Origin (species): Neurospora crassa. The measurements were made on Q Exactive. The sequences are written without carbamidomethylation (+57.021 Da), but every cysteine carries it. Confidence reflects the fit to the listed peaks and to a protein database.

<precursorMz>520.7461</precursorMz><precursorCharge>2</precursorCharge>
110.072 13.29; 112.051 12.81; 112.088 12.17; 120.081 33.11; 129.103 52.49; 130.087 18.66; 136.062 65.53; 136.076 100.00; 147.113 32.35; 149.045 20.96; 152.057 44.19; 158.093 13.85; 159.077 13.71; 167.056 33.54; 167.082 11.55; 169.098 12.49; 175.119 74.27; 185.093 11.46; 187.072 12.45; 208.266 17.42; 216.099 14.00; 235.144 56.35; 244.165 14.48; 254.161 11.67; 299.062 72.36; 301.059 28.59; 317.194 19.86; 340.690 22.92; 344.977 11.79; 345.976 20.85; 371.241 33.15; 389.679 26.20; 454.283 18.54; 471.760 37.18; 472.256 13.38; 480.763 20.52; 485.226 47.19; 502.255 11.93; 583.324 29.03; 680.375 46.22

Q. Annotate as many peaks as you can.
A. {"y1 +R": 175.119, "y3 +PV": 371.241, "y6++ +PET(ph)": 389.679, "y1-NH3": 158.093, "y4-H3PO4": 454.283, "y5-H3PO4": 583.324, "y6-H3PO4": 680.375, "y6-H3PO4++": 340.690, "a2": 235.144, "p-H3PO4++": 471.760, "imm R-NH3": 112.088, "imm Y": 136.076, "p-H3PO4++ isotope": 472.256}

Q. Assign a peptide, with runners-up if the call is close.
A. YVPET(ph)PVR
Posterior probability: 0.99